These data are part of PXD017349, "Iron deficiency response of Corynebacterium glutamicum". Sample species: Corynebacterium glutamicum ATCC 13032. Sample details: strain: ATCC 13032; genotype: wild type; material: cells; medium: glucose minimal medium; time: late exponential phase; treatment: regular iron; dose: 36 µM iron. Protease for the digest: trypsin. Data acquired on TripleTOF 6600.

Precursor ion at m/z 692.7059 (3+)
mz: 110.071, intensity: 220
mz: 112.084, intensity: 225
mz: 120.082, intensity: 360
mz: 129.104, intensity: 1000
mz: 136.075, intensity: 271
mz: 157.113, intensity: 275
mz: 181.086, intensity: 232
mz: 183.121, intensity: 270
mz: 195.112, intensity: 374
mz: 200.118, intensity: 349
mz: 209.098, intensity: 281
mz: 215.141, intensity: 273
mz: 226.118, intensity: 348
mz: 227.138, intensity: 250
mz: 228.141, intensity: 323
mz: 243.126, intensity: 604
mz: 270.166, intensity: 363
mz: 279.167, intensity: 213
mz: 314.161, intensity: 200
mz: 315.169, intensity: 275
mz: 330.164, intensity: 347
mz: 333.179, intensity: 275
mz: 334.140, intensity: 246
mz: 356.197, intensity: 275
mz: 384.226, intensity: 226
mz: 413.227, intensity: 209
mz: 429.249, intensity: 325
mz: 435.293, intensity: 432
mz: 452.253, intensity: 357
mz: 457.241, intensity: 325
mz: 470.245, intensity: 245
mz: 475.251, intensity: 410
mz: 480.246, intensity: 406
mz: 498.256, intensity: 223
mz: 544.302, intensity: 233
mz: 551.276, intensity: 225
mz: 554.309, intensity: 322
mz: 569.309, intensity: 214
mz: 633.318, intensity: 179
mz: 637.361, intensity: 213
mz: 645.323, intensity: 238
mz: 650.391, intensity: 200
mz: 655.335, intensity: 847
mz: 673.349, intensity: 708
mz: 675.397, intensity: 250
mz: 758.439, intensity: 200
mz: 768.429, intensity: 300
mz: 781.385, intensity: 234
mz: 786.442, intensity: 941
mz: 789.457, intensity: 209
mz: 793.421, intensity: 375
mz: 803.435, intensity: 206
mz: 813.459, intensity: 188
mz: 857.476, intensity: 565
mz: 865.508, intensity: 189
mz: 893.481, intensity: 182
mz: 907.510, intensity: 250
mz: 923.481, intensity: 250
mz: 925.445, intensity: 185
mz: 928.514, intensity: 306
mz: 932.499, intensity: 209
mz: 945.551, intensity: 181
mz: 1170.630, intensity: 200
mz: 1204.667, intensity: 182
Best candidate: KGSTTPTLAAQNILEAFDKA
Assignment confidence: 99%
Lower-ranked matches: none
Elemental formula: C91H150N24O31 | Calculated mass: 2075.0899 Da | Precursor mass error: +2.9 ppm | Intensity explained: 38% | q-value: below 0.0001 | Source protein: Periplasmic protein kinase ArgK and related GTPases of G3E family (Cgl1528, Q8NQB0) | Taxon: Corynebacterium glutamicum
Assigned peaks: 786.442 = b8, 655.335 = b7-H2O, 673.349 = b7, 857.476 = b9, 475.251 = b5, 480.246 = y4, 793.421 = y7, 120.082 = imm F, 457.241 = b5-H2O, 928.514 = b10, 768.429 = b8-H2O, 333.179 = y3, 315.169 = y3-H2O, 356.197 = b4-H2O, 334.140 = int. AFD, 384.226 = int. LAAQ, 551.276 = y5, 758.439 = a8, 1170.630 = b12, 893.481 = y17-H2O++